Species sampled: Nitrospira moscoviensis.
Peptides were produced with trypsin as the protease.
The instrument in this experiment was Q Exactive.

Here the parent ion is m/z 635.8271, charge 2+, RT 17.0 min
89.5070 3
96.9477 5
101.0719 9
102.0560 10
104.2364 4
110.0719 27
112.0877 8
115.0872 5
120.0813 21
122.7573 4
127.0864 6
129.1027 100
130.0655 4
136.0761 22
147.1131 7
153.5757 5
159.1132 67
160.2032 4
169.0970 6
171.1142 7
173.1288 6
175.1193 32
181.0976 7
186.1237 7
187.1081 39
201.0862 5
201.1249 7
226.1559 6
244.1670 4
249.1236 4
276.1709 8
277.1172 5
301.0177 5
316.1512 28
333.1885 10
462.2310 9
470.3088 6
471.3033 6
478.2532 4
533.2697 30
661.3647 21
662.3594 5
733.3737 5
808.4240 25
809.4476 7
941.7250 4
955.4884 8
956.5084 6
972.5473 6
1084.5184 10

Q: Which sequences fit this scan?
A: SVEFFKAEASR
Probability correct: 99%

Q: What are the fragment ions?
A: {"imm E": 102.0560, "imm R-17": 112.0877, "imm F": 120.0813, "a_2": 159.1132, "b_2-18": 169.0970, "y_1": 175.1193, "b_2": 187.1081, "int. AE": 201.0862, "int. EF-28": 249.1236, "int. FK": 276.1709, "int. EF": 277.1172, "b_3": 316.1512, "y_3": 333.1885, "y_4": 462.2310, "y_8^2": 478.2532, "y_5": 533.2697, "y_6": 661.3647}

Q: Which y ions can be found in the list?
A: y1, y3, y4, y5, y6 and y8.